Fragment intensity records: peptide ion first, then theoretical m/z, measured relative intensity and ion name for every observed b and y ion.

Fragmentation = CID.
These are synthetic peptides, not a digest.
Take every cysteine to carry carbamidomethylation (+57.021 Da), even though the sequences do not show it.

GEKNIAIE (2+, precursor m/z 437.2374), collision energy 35
148.06	42	y1+
187.07	5	b2+
261.14	37	y2+
307.17	3	b6++
315.17	2	b3+
332.18	10	y3+
363.71	19	b7++
429.21	7	b4+
542.29	16	b5+
559.31	3	y5+
613.33	44	b6+
687.40	13	y6+
726.41	100	b7+

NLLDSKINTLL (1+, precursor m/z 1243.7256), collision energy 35
456.25	3	b4+
543.28	6	b5+
671.37	14	b6+
701.46	6	y6+
784.46	53	b7+
788.49	24	y7+
898.50	21	b8+
903.51	9	y8+
999.55	29	b9+
1016.60	9	y9+
1112.63	100	b10+
1129.68	2	y10+

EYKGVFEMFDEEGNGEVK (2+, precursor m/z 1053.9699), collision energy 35
432.25	15	y4+
577.30	23	b5+
603.31	15	y6+
688.30	15	b11++
724.37	15	b6+
732.35	8	y7+
781.33	15	b13++
815.36	8	y14++
838.35	15	b14++
843.87	23	y15++
853.41	15	b7+
861.39	38	y8+
866.86	15	b15++
907.92	62	y16++
931.38	15	b16++
976.42	100	y9+
980.92	46	b17++
989.45	92	y17++
1123.49	15	y10+
1246.54	15	b10+
1254.53	15	y11+
1383.57	23	y12+
1504.63	8	b12+
1530.64	23	y13+
1686.73	15	y15+
1960.83	8	b17+

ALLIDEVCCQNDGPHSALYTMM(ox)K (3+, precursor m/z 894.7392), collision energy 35
298.21	9	b3+
411.30	6	b4+
425.19	2	y3+
480.73	2	y8++
526.32	7	b5+
549.26	4	y9++
597.79	3	y10++
626.30	20	y11++
655.37	6	b6+
683.81	6	y12++
689.30	6	y5+
740.83	6	y13++
754.43	16	b7+
802.38	6	y6+
804.86	11	y14++
861.88	3	b15++
873.42	16	y7+
884.88	8	y15++
914.47	4	b8+
940.92	2	b17++
960.45	2	y8+
964.89	76	y16++
997.46	4	b18++
1014.43	34	y17++
1074.50	5	b9+
1078.99	11	b19++
1097.51	3	y9+
1136.46	100	y19++
1193.00	12	y20++
1194.56	17	y10+
1195.03	3	b21++
1202.55	3	b10+
1249.54	16	y21++
1251.59	8	y11+
1268.55	2	b22++
1306.09	1	y22++
1316.60	3	b11+
1366.61	1	y12+
1431.62	4	b12+

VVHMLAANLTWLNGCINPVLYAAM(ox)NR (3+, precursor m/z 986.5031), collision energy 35
326.19	2	b6++
336.20	2	b3+
361.70	1	b7++
371.17	2	y6++
427.71	3	y7++
436.20	9	y3+
467.24	4	b4+
475.27	5	b9++
477.25	1	y8++
507.23	17	y4+
525.79	9	b10++
578.27	41	y5+
580.33	5	b5+
582.80	7	y10++
618.83	5	b11++
639.34	4	y11++
651.36	8	b6+
675.37	9	b12++
719.35	10	y12++
722.40	10	b7+
732.40	13	b13++
741.33	76	y6+
747.86	6	y13++
760.91	6	b14++
804.88	14	y14++
836.44	12	b8+
840.92	23	b15++
854.42	51	y7+
861.43	15	y15++
897.46	35	b16++
949.53	18	b9+
953.49	14	y8+
954.47	100	y16++
1003.01	2	b18++
1004.99	6	y17++
1050.54	89	y9+
1052.55	16	b19++
1061.53	7	y18++
1109.09	15	b20++
1118.55	8	y19++
1154.07	2	y20++
1164.58	68	y10+
1189.59	4	y21++
1190.62	20	b21++
1226.14	12	b22++
1236.66	12	b11+
1246.13	4	y22++
1261.66	12	b23++
1277.67	14	y11+
1311.65	6	y23++
1335.17	6	b24++
1349.74	15	b12+
1392.20	10	b25++
1437.70	6	y12+
1463.78	5	b13+
1494.72	12	y13+
1520.80	3	b14+
1608.76	8	y14+
1680.83	5	b15+
1721.85	1	y15+
1793.92	5	b16+
1907.93	5	y16+

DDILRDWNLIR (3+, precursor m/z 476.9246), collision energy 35
175.12	2	y1+
201.15	2	y3++
231.06	19	b2+
258.17	1	y4++
288.20	16	y2+
307.17	2	b5++
344.15	21	b3+
351.21	3	y5++
364.68	4	b6++
401.29	19	y3+
408.72	3	y6++
457.23	16	b4+
486.77	39	y7++
515.33	33	y4+
543.31	100	y8++
571.29	7	b9++
599.86	81	y9++
613.33	2	b5+
627.83	3	b10++
657.37	3	y10++
701.41	1	y5+
728.36	3	b6+
816.44	2	y6+
914.44	1	b7+

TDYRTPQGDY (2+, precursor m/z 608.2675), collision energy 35
182.08	9	y1+
217.08	11	b2+
297.11	7	y2+
354.13	11	y3+
380.15	3	b3+
431.71	7	b7++
460.22	2	b8++
482.19	4	y4+
500.23	12	y8++
517.73	100	b9++
536.25	21	b4+
557.74	2	y9++
579.24	34	y5+
637.29	36	b5+
680.29	19	y6+
734.35	1	b6+
836.39	11	y7+
862.41	41	b7+
919.43	11	b8+
999.45	27	y8+
1034.45	12	b9+